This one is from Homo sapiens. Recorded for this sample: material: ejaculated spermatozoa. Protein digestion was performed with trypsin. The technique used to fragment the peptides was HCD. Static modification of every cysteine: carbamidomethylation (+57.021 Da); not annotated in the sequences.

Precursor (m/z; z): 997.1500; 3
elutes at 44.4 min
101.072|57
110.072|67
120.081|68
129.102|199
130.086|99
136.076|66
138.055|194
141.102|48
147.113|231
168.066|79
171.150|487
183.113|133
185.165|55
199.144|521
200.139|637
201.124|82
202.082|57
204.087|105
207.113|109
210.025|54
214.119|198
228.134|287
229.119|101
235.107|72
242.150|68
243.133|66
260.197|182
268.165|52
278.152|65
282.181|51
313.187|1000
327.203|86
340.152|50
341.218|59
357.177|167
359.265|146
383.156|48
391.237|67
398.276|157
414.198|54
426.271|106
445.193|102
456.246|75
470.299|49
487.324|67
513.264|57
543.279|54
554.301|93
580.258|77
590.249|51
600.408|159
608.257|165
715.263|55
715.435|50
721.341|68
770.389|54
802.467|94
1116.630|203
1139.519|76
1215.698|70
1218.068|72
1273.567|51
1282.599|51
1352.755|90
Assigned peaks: y1 +K 147.113; y2 +I 260.197; y3 +V 359.265; y4 +Q 487.324; y5 +L 600.408; y6 +D 715.435; y7 +S 802.467; y10 +SNL 1116.630; y11 +V 1215.698; y12 +H 1352.755; y20 2+ 1139.519; b2 +VV 199.144; b3 +N 313.187; b4 +I 426.271; y1-H2O 129.102; y1-NH3 130.086; y4-NH3 470.299; y23-NH3 2+ 1273.567; a2 171.150; a4 398.276; internal LS-H2O 183.113; internal NI-CO 200.139; internal LS 201.124; internal SN 202.082; internal VN 214.119; internal NI 228.134; internal DL 229.119; internal LQ 242.150; internal IE 243.133; internal VNI 327.203; internal LQV 341.218; internal NIE 357.177; internal NIEG 414.198; internal VNIE 456.246; imm. Q 101.072; imm. H 110.072
Top candidate: VVNIEGVDSNMCCGTHVSNLSDLQVIK as its M+1 isotope 90%
Calculated mass: 2987.4151 Da | Intensity explained: 75% | Cleavages seen: 14 of 26 | Protein: Alanyl-tRNA editing protein Aarsd1 (AARSD1, Q9BTE6) | Taxon: Homo sapiens | Order taken from the database: E5-V7, D8-T15, S18-L20